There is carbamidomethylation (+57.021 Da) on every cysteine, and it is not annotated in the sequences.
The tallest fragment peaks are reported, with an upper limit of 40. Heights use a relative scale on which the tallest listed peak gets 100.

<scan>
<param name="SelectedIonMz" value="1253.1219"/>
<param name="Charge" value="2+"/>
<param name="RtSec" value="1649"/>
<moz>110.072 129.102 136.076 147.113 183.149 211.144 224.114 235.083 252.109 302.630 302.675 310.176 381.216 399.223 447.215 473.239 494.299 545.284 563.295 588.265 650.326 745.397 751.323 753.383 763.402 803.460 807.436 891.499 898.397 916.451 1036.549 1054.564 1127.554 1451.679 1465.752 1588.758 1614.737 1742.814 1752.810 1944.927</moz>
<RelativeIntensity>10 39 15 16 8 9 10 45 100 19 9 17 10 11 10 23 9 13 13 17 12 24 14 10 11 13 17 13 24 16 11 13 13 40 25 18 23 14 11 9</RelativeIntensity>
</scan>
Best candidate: NHPTLSIKYPEVIDFYDYYK
Posterior probability: 0.99
Alternative assignments: none close
Error: +1.1 ppm
Explained intensity: 73%
From protein: glutamate synthase (ferredoxin) (LOC100827937, I1GRK9)
Residues: 395-414
Precursor neutral mass: 2504.229 Da
Order taken from the database: N1-H2, P3-L5, P10-D14
Fragment ions: 147.11 (y1); 310.18 (y2); 473.24 (y3); 588.27 (y4); 751.32 (y5); 898.40 (y6); 1451.68 (y11); 1614.74 (y12); 1742.81 (y13); 1127.55 (y18²⁺); 252.11 (b2); 563.30 (b5); 650.33 (b6); 763.40 (b7); 891.50 (b8); 1054.56 (b9); 129.10 (y1-H2O); 235.08 (b2-NH3); 545.28 (b5-H2O); 745.40 (b7-H2O); 1036.55 (b9-H2O); 224.11 (a2); 399.22 (internal-PTLS); 110.07 (immonium H); 136.08 (immonium Y)

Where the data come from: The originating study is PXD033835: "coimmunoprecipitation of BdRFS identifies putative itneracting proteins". Species sampled: Brachypodium distachyon. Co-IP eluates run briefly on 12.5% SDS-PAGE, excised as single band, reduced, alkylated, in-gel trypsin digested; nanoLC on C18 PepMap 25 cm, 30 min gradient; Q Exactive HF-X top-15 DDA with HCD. Sample conditions: material: leaf; health: healthy; extract: co-immunoprecipitation eluate, in-gel trypsin digest. Proteins were digested with trypsin. Which fragmentation method? HCD.